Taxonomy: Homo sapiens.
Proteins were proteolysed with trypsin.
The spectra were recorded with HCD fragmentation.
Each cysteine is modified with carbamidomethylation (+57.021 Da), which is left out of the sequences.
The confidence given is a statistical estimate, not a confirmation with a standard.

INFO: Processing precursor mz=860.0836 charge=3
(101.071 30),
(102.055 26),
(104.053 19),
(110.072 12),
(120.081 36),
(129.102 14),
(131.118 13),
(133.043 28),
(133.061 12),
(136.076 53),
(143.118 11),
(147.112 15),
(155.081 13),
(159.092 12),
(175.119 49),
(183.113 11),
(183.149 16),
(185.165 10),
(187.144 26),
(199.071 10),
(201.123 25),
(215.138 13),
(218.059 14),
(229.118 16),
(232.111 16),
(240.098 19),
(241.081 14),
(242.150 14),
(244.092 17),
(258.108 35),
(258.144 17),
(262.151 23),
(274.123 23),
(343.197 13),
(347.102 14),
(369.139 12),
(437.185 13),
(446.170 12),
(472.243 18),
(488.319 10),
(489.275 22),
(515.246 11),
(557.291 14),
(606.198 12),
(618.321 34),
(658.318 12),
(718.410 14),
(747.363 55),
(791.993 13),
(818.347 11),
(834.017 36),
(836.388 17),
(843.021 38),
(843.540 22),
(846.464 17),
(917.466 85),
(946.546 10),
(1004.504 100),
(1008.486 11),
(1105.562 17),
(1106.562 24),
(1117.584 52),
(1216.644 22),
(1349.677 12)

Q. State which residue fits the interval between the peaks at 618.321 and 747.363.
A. Difference 129.042, in line with glutamate (E) (residue mass 129.043).

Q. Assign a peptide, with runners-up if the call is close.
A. TLQEWCVGCEVVLSGIEEQVSR
Confidence: 0.99
Alternative assignments: none found

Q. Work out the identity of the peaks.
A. 1004.504: y(9), 917.466: y(8), 747.363: y(6), 1117.584: y(10), 175.119: y(1), 618.321: y(5), 101.071: Imm-Q, 133.043: Imm-C(cam), 102.055: Imm-E, 187.144: a(2), 262.151: y(2), 489.275: y(4), 1216.644: y(11), 472.243: b(4), 258.144: internal LSG, 347.102: internal GCE, 215.138: b(2), 343.197: b(3), 446.170: internal VGCE, 159.092: Imm-W, 658.318: b(5), 818.347: b(6)

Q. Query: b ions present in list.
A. b2, b3, b4, b5 and b6.

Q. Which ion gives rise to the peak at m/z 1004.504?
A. The peak at m/z 1004.504 comes from y(9), that is, the last 9 residues (SGIEEQVSR), charge 1+.

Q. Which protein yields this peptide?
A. COP9 signalosome complex subunit 7a (COPS7A, Q9UBW8), residues 173 to 194.

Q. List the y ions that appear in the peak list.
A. y1, y2, y4, y5, y6, y8, y9, y10 and y11.